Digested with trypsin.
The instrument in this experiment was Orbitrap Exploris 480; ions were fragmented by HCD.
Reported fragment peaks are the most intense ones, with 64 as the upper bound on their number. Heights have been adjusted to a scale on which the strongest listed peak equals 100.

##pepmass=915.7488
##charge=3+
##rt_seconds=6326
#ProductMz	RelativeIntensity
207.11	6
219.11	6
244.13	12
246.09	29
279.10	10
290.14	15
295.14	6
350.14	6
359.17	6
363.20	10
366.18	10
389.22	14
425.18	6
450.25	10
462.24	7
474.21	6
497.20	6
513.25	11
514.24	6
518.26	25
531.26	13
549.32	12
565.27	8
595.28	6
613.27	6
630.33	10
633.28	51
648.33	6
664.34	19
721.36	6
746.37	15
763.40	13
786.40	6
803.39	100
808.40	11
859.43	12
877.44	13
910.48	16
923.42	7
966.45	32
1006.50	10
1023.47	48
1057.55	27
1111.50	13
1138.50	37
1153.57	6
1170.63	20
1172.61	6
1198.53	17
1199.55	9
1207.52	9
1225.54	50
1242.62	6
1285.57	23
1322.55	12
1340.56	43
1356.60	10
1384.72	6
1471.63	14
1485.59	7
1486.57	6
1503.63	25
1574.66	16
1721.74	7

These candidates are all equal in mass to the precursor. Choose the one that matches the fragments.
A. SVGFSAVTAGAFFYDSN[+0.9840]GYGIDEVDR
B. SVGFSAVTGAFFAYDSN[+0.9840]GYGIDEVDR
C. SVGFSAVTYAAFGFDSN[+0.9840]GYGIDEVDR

Option: B; peptide: SVGFSAVTGAFFAYDSN[+0.9840]GYGIDEVDR. Matching the b and y ions to the spectrum gives 17 for A, 19 for B and 14 for C.

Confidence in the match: 99%
Identified fragments: int. AF = 219.11, b3 = 244.13, int. YD = 279.10, y2 = 290.14, int. FF = 295.14, int. AYD = 350.14, int. AFF = 366.18, y3 = 389.22, int. FAYD = 497.20, y4 = 518.26, b6-H2O = 531.26, y11++ = 613.27, b7-H2O = 630.33, y5 = 633.28, b7 = 648.33, y6 = 746.37, y7 = 803.39, b10-H2O = 859.43, b10 = 877.44, y8 = 966.45, b11-H2O = 1006.50, y9 = 1023.47, y10 = 1138.50, b12-H2O = 1153.57, y11-H2O = 1207.52, y11 = 1225.54, b13 = 1242.62, y12-H2O = 1322.55, y12 = 1340.56, y13 = 1503.63, y14 = 1574.66, y15 = 1721.74